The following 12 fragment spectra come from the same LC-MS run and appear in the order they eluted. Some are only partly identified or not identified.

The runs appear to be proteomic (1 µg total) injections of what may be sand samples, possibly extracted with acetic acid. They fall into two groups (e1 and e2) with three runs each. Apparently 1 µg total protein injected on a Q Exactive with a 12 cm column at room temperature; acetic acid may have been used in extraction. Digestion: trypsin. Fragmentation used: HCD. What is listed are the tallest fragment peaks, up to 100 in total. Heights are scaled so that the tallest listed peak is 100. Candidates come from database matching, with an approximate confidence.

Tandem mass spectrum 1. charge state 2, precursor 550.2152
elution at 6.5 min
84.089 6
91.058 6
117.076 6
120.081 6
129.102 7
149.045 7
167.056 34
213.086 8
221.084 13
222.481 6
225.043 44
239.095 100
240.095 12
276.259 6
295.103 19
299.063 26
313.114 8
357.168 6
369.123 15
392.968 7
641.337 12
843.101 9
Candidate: no reliable match
Neutral mass: 1098.416 Da

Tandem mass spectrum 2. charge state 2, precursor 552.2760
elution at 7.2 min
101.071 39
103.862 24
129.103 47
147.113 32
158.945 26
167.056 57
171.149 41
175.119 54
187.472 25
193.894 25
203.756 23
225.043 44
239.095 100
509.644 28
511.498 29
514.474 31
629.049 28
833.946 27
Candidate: unidentified
Neutral mass: 1102.537 Da

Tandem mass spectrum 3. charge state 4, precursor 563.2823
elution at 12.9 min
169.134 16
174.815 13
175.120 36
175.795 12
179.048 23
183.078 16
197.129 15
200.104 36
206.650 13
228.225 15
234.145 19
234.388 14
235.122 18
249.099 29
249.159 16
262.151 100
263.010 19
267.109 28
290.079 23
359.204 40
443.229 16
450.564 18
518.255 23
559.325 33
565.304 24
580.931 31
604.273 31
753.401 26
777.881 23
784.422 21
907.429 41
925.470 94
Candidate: unassigned
Neutral mass: 2249.100 Da

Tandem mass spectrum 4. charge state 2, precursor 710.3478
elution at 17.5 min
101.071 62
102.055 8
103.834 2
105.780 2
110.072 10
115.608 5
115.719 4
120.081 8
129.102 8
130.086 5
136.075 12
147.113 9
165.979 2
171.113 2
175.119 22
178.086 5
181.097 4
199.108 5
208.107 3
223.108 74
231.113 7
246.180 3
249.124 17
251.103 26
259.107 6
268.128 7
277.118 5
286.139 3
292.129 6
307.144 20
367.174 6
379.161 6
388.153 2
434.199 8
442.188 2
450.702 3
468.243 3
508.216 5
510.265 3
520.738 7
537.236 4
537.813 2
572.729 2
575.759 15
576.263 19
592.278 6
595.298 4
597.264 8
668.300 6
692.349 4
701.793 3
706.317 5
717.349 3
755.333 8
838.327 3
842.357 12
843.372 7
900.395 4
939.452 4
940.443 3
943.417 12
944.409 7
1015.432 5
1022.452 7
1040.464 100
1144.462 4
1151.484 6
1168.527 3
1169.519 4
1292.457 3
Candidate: unknown
Neutral mass: 1418.681 Da
A peptide near this m/z would explain some peaks: SYQPTSSAYSGDR, charge 2, m/z 709.81; its peaks: 175.12 [y1], 251.10 [b2], 379.16 [b3], 434.20 [y4], 597.26 [y5], 668.30 [y6], 755.33 [y7], 943.42 [y9], 1040.46 [y10], 1168.53 [y11]

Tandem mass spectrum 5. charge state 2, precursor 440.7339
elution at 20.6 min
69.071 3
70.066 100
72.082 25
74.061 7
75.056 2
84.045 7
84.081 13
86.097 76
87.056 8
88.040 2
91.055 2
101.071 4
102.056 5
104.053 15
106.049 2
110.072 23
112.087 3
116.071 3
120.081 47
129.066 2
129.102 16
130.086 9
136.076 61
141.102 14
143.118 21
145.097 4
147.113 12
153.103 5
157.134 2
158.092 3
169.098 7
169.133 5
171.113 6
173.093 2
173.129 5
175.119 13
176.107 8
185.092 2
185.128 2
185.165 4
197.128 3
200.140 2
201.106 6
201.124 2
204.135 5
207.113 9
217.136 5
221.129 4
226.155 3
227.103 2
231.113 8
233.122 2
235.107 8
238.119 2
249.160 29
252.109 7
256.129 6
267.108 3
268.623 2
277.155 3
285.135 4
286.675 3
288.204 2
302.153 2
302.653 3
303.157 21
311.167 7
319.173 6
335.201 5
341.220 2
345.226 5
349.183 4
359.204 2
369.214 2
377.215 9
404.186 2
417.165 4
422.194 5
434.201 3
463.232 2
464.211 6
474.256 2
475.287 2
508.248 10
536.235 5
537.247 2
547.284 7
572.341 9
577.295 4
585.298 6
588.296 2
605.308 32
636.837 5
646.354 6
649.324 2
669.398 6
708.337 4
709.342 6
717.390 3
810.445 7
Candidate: YAVLDSGR (90%)
Error: +9.3 ppm
Matched intensity: 26%
Neutral mass: 879.453 Da
Order not shown by the fragments: none
Ions assigned: 175.12 [y1 +R], 319.17 [y3 +SG], 434.20 [y4 +D], 547.28 [y5 +L], 646.35 [y6 +V], 717.39 [y7 +A], 235.11 [b2 +YA], 649.32 [b6], 158.09 [y1-17], 207.11 [a2], 72.08 [imm V], 86.10 [imm L/I], 88.04 [imm D], 112.09 [imm R-17], 136.08 [imm Y]
Looks chimeric with: GIMIDSSR, charge 2, m/z 439.73; its peaks: 171.11 [b2], 302.15 [b3], 349.18 [y3], 464.21 [y4], 577.30 [y5], 708.34 [y6]

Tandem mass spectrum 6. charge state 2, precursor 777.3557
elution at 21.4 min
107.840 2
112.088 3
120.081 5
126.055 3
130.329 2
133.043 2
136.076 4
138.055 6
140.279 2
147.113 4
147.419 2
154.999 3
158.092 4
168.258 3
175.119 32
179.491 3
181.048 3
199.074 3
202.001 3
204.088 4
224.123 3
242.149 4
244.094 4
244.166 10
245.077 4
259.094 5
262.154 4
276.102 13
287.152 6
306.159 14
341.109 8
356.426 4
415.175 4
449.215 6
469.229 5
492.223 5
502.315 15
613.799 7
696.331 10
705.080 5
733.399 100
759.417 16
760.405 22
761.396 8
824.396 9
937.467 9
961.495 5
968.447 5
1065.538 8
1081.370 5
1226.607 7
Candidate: no confident match
Neutral mass: 1552.697 Da

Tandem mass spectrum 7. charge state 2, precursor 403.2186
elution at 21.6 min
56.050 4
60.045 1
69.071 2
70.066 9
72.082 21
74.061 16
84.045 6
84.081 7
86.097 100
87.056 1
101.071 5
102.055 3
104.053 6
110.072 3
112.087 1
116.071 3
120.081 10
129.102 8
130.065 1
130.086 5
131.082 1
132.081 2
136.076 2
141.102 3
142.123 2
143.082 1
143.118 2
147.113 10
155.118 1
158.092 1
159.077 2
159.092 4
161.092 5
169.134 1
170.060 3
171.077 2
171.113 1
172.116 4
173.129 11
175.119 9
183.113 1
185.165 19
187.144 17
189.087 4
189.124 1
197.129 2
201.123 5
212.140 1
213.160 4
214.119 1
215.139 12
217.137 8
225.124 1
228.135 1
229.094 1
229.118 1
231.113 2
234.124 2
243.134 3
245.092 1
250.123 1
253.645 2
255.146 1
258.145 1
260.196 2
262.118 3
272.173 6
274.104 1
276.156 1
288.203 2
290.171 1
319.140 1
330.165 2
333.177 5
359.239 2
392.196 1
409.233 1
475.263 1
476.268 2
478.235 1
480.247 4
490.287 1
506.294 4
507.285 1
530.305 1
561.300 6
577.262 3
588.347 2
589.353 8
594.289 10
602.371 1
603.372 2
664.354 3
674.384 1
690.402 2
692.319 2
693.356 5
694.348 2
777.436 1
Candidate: TDLSEIK (25%) / SELDTLK (10%) / anything else (65%)
More than one sequence is compatible with the scan.
Neutral mass: 804.423 Da
Ions assigned for the first candidate: 147.11 [y1 +K], 260.20 [y2 +I], 476.27 [y4 +SE], 589.35 [y5 +L], 330.17 [b3 +TDL], 129.10 [y1-18], 130.09 [y1-17], 74.06 [a1], 189.09 [a2], 60.05 [imm S], 84.05 [imm E-18], 84.08 [imm K-17], 86.10 [imm L/I], 102.06 [imm E]

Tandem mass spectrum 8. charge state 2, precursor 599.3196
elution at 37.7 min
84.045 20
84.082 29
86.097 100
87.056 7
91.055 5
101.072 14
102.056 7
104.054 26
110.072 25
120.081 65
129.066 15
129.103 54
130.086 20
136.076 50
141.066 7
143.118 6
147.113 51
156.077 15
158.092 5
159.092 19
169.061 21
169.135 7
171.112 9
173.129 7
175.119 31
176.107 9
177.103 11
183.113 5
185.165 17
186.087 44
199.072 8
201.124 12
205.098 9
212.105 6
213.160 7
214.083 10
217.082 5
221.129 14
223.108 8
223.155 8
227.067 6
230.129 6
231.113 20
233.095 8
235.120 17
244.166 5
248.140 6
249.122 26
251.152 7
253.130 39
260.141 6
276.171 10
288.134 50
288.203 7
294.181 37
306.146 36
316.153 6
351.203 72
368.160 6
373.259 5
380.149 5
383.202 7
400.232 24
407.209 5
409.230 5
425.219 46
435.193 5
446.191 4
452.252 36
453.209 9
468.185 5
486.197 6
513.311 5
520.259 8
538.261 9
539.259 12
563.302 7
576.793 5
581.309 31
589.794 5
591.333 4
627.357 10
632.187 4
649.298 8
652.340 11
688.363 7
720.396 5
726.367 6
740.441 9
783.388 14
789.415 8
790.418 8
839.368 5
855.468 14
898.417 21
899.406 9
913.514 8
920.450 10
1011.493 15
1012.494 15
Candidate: unidentified
Neutral mass: 1196.625 Da

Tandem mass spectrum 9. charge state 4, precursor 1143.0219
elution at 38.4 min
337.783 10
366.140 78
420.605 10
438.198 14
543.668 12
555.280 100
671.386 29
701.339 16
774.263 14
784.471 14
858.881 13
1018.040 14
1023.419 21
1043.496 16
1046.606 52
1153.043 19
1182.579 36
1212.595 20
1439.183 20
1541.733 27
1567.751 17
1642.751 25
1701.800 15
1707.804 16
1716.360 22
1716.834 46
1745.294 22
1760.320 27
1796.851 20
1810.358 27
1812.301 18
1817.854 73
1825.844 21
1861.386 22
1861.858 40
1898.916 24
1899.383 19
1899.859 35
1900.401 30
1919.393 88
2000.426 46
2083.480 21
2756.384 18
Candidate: none found
Neutral mass: 4568.058 Da

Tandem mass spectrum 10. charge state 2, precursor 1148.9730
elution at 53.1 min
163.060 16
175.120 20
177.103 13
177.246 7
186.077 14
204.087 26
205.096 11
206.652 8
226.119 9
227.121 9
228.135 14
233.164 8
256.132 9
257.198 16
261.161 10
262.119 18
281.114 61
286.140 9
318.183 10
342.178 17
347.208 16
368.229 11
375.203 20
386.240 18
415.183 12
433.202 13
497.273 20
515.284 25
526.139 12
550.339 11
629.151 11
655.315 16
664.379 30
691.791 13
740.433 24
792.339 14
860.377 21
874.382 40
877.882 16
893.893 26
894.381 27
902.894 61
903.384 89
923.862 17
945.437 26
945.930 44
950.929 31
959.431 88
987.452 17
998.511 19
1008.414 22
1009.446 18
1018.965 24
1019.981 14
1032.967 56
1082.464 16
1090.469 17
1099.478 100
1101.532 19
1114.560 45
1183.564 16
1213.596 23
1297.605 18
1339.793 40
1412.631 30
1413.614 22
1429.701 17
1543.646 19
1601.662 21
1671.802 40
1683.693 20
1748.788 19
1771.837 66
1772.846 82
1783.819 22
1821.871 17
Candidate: unassigned
Neutral mass: 2295.931 Da

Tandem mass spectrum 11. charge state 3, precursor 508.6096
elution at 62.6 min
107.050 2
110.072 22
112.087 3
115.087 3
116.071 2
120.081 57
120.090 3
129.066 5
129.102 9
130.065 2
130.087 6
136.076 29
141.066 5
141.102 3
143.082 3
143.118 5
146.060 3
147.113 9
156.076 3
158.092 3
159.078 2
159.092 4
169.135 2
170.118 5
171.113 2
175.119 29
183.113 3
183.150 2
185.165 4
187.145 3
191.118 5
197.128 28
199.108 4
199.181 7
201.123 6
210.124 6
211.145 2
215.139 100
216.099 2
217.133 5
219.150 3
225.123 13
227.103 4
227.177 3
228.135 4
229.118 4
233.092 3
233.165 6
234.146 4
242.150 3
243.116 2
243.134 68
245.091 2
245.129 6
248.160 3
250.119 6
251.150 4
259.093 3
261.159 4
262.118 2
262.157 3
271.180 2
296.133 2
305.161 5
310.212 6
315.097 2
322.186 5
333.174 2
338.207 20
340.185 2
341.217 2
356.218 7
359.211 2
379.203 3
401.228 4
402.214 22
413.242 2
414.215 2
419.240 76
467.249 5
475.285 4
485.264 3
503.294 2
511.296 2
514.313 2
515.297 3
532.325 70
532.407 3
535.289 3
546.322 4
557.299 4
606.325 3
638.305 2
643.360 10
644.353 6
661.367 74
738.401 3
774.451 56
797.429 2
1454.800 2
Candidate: none found
Neutral mass: 1522.807 Da
A peptide near this m/z would explain some peaks: ELLELPFR, charge 2, m/z 508.79; its peaks: 175.12 [y1], 243.13 [b2], 322.19 [y2], 356.22 [b3], 419.24 [y3], 485.26 [b4], 532.33 [y4], 661.37 [y5], 774.45 [y6]

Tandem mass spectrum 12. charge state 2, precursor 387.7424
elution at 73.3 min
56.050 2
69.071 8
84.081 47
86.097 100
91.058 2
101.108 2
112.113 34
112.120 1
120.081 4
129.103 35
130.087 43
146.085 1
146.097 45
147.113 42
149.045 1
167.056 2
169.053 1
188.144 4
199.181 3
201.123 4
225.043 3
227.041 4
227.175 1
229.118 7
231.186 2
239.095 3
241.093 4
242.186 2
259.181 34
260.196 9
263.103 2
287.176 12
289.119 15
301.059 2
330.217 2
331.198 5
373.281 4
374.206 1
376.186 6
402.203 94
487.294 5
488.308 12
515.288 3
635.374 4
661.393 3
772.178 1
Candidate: SKADLLK (35%) / anything else (65%)
Neutral mass: 773.470 Da
Ions assigned: 147.11 [y1 +K], 260.20 [y2 +L], 373.28 [y3 +L], 488.31 [y4 +D], 287.18 [b3 +SKA], 402.20 [b4 +D], 515.29 [b5 +L], 129.10 [y1-18], 130.09 [y1-17], 242.19 [y2-18], 259.18 [a3], 374.21 [a4], 199.18 [int LL-28], 201.12 [int DL-28], 227.18 [int LL], 229.12 [int DL], 84.08 [imm K-17], 86.10 [imm L/I], 101.11 [imm K]